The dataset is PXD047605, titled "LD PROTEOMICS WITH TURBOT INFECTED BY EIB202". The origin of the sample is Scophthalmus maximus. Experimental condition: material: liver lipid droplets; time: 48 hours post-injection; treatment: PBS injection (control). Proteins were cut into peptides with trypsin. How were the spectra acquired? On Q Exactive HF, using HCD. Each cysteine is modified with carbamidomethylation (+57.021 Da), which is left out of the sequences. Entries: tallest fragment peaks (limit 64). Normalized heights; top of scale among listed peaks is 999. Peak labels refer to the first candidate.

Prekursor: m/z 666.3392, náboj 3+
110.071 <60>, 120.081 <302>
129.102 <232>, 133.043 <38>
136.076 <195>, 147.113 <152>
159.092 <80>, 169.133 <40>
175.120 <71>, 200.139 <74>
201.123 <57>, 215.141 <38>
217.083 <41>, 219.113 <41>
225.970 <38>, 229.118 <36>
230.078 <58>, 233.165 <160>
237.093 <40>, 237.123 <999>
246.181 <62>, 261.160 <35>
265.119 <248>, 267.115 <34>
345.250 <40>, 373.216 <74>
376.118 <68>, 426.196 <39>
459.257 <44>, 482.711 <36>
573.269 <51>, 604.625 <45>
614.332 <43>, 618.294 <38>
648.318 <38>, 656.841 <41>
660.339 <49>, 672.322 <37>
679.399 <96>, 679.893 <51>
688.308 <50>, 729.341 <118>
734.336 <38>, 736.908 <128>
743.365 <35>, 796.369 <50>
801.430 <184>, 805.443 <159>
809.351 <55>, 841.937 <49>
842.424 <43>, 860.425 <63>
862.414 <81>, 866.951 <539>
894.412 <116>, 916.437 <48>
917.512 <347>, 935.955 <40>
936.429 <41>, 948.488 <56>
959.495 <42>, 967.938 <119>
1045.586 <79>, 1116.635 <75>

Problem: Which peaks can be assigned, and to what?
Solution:
237.123	a2
866.951	y15^2
917.512	y8
120.081	F immonium
265.119	b2
129.102	y1-H2O
136.076	Y immonium
801.430	y14^2
147.113	y1
736.908	y13^2
679.399	y12^2
1116.635	y10
200.139	int(AK)
376.118	int(MED)
246.181	y2
201.123	int(DL-CO)
948.488	y16^2
573.269	int(PEFQA)
660.339	prec-H2O^3
459.257	y8^2
614.332	y11-NH3^2
345.250	y3
229.118	int(DL)

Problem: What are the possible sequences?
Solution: {"TYMEDLQAKPEFQAVVK": "99%"}

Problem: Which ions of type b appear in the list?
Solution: b2.

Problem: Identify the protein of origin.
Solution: Apolipoprotein A-II (apoa2, A0A8D3A066), residues 115 to 131; it is shared, with other genes numbering 2.

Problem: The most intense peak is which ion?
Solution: You are looking at a2 at m/z 237.123, which corresponds to the first 2 residues (TY), charge 1+, minus CO.

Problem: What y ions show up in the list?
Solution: y1, y2, y3, y8, y10, y12, y13, y14, y15 and y16.